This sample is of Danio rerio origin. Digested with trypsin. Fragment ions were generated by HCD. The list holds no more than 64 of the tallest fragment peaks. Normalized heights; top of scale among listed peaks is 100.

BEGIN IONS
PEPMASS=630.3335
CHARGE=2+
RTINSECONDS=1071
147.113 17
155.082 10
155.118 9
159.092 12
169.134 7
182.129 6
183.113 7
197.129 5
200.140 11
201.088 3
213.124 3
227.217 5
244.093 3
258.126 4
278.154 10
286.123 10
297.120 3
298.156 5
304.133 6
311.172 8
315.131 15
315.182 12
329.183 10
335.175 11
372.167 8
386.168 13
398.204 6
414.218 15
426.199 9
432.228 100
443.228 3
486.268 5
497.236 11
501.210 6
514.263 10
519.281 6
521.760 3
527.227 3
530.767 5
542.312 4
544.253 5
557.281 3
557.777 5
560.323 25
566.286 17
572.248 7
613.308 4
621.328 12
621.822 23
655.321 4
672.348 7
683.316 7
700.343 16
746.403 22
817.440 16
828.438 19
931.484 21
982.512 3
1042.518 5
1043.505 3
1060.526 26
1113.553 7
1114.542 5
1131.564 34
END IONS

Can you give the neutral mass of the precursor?
In daltons, 1258.652, from (m/z − 1.00728) × 2.

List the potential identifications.
KAENAWKPGMK [high]

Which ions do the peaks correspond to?
432.228 -> y4, 1131.564 -> y10, 1060.526 -> y9, 560.323 -> y5, 621.822 -> precursor-17^2, 746.403 -> y6, 931.484 -> y8, 828.438 -> b7, 566.286 -> y10^2, 147.113 -> y1, 700.343 -> b6, 817.440 -> y7, 414.218 -> y4-18, 315.131 -> internal AEN, 386.168 -> internal AENA, 159.092 -> W immonium, 315.182 -> internal WK, 621.328 -> precursor-18^2, 200.140 -> b2, 497.236 -> b5-17, 335.175 -> y3, 155.082 -> internal PG, 329.183 -> b3, 286.123 -> internal PGM, 514.263 -> b5, 278.154 -> y2, 426.199 -> b4-17, 311.172 -> b3-18, 372.167 -> internal NAW, 183.113 -> b2-17, 672.348 -> a6, 683.316 -> b6-17, 1113.553 -> b10, 501.210 -> internal ENAW, 182.129 -> b2-18, 1114.542 -> y10-17, 530.767 -> y9^2, 1042.518 -> y9-18, 486.268 -> a5, 557.777 -> y10-17^2, 258.126 -> internal AW, 557.281 -> b10^2, 297.120 -> internal AEN-18, 1043.505 -> y9-17, 982.512 -> b9, 521.760 -> y9-18^2, 443.228 -> b4, 244.093 -> internal EN, 201.088 -> internal AE

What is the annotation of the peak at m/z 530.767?
m/z: 530.767 | Ion: y9^2 | Description: the last 9 residues (ENAWKPGMK), charge 2+

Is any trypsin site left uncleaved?
Yes, 1; the enzyme did not cut after K1.